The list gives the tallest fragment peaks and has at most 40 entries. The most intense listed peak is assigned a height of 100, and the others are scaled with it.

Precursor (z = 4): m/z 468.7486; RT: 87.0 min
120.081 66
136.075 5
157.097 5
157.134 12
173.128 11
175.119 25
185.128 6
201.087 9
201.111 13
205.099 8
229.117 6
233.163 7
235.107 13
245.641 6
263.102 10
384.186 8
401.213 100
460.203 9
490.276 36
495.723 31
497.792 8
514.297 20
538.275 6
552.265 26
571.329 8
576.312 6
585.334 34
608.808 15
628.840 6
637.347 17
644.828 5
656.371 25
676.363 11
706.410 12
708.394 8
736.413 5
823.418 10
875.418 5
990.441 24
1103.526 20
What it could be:
- DPHHPYTAALLAALPER, 99%
Modified residues: none
Neutral mass: 1870.965 Da
Interpreted peaks: immonium Y at 136.075, int AL-CO at 157.134, y1 at 175.119, int AL at 185.128, y3++ at 201.111, y3-NH3 at 384.186, y3 at 401.213, b8++ at 460.203, b9++ at 495.723, y4 at 514.297, b10++ at 552.265, y5 at 585.334, b11++ at 608.808, y6 at 656.371, b9 at 990.441, b10 at 1103.526

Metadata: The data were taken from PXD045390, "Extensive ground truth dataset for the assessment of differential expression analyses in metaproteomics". The proteins underwent trypsin digestion. Precursors were fragmented using HCD; instrument: Orbitrap Exploris 480.